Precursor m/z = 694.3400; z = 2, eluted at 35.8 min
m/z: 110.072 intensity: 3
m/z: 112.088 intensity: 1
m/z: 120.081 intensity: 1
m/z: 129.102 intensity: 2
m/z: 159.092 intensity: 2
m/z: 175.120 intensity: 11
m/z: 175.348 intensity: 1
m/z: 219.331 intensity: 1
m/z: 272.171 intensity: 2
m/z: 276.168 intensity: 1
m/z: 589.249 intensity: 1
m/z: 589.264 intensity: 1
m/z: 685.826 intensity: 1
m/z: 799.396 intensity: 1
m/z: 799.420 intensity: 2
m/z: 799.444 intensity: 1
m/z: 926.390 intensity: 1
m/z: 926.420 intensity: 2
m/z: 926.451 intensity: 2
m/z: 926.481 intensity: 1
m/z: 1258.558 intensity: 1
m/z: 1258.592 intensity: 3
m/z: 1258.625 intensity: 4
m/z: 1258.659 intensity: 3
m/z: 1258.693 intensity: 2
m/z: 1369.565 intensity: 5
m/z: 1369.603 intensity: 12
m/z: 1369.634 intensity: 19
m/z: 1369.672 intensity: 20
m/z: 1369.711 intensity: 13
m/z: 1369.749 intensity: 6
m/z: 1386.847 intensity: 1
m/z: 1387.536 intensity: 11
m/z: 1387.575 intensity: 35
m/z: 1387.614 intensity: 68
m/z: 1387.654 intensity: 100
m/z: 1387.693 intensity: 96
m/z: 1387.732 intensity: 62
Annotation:
175.12 → y1
276.17 → y2
799.42 → y6
1258.63 → y10
589.26 → b5
926.42 → b8
685.83 → precursor-NH3^2
110.07 → H immonium
112.09 → R-NH3 immonium
159.09 → W immonium
First choice: ETSRDLSHWTR
Confidence: highly likely, 90%
Precursor mass error: +1.0 ppm
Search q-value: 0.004
Taxon: Homo sapiens
Order not shown by the fragments: T2-D5, L6-H8

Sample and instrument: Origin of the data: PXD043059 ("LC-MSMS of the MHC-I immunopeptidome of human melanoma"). The sample derives from Homo sapiens. Recorded for this sample: extract: MHC class I immunoprecipitated peptides. Note that the peptides were measured with no protease digestion. Instrument = orbitrap.